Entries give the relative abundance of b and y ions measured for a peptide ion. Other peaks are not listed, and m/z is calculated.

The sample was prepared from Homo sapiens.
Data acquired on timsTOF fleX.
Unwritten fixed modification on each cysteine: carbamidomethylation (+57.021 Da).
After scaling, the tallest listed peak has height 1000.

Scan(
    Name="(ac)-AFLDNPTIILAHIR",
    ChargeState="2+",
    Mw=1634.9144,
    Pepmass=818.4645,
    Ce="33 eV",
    mz=np.array([261.123, 374.207, 425.262, 489.234, 496.299, 603.277, 609.383, 700.330, 722.467, 801.378, 835.551, 914.462, 936.599, 1027.546, 1033.652, 1147.695, 1262.722]),
    intensity=np.array([536, 299, 536, 742, 474, 433, 474, 1000, 928, 639, 278, 186, 577, 93, 516, 340, 196]),
    ion=["b2", "b3", "y3", "b4", "y4", "b5", "y5", "b6", "y6", "b7", "y7", "b8", "y8", "b9", "y9", "y10", "y11"]
)

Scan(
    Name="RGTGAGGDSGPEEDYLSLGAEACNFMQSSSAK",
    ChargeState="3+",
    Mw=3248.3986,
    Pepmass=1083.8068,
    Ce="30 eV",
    mz=np.array([479.246, 607.305, 672.306, 738.345, 885.413, 945.927, 999.456, 1010.448, 1045.967, 1159.487, 1183.004, 1230.524, 1430.604]),
    intensity=np.array([505, 341, 439, 385, 1000, 539, 648, 549, 747, 505, 396, 319, 439]),
    ion=["y5", "y6", "b8", "y7", "y8", "b20++", "y9", "b21++", "b22++", "y10", "b24++", "y11", "y13"]
)

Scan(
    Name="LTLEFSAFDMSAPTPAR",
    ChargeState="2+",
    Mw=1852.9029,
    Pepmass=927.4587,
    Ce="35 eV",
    mz=np.array([343.209, 444.257, 457.266, 541.309, 604.334, 612.346, 691.366, 699.378, 762.403, 830.419, 909.472, 945.446, 1024.499, 1092.514, 1155.539, 1163.551, 1242.571, 1250.583, 1313.608, 1397.652, 1526.694]),
    intensity=np.array([704, 551, 661, 720, 1000, 593, 424, 661, 339, 559, 271, 432, 322, 508, 305, 254, 212, 517, 93, 212, 110]),
    ion=["y3", "y4", "b4", "y5", "b5", "y6", "b6", "y7", "b7", "y8", "b8", "y9", "b9", "y10", "b10", "y11", "b11", "y12", "b12", "y13", "y14"]
)

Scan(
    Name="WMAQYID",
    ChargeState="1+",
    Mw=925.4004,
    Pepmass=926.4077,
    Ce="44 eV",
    mz=np.array([318.127, 389.164, 410.192, 517.223, 538.251, 609.288, 680.286, 740.328, 793.370]),
    intensity=np.array([606, 279, 661, 630, 364, 394, 1000, 267, 61]),
    ion=["b2", "b3", "y3", "b4", "y4", "y5", "b5", "y6", "b6"]
)

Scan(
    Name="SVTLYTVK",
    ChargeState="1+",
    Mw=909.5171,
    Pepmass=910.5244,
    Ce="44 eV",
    mz=np.array([288.155, 401.239, 510.292, 564.303, 623.376, 665.350, 724.424, 764.419]),
    intensity=np.array([485, 1000, 621, 833, 409, 758, 651, 182]),
    ion=["b3", "b4", "y4", "b5", "y5", "b6", "y6", "b7"]
)

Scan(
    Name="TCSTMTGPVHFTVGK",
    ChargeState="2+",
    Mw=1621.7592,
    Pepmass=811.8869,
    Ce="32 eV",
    mz=np.array([349.118, 551.319, 688.378, 935.396, 941.520, 1042.568, 1274.656, 1361.688]),
    intensity=np.array([887, 903, 1000, 677, 774, 516, 807, 161]),
    ion=["b3", "y5", "y6", "b9", "y9", "y10", "y12", "y13"]
)